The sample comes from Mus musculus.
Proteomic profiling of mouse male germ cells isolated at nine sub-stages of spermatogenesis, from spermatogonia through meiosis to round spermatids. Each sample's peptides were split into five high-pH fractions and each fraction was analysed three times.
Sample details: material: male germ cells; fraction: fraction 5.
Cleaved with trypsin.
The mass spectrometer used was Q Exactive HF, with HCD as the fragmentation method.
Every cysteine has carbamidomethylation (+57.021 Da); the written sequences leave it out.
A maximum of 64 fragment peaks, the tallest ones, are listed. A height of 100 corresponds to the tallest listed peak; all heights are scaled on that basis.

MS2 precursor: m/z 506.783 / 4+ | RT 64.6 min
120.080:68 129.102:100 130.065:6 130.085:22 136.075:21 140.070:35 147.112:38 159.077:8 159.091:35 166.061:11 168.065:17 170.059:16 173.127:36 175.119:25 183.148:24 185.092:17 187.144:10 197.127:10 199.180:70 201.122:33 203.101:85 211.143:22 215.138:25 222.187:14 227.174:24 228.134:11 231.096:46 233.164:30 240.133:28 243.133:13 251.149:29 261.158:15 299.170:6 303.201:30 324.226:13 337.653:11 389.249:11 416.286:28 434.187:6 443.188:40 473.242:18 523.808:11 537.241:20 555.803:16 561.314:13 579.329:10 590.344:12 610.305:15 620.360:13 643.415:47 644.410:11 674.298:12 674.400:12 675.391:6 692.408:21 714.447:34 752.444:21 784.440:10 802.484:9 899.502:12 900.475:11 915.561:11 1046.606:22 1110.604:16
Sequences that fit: {"TEILSLEKPLLLHTGM(+15.99)GR": "90%"}
Modifications: oxidation on M16
Molecular formula: C89H154N24O27S
Calculated monoisotopic mass: 2023.1136 Da
Share of listed intensity explained: 22%
Identified fragments:
- 203.101: a2
- 231.096: b2
- 175.119: y1
- 1046.606: y10-CH4SO
- 537.241: y5
- 473.242: y5-CH4SO
- 555.803: y10²⁺
- 1110.604: y10
- 610.305: y6-CH4SO
- 674.298: y6
- 523.808: y10-CH4SO²⁺
- 900.475: y8
- 337.653: y6²⁺
- 784.440: y14²⁺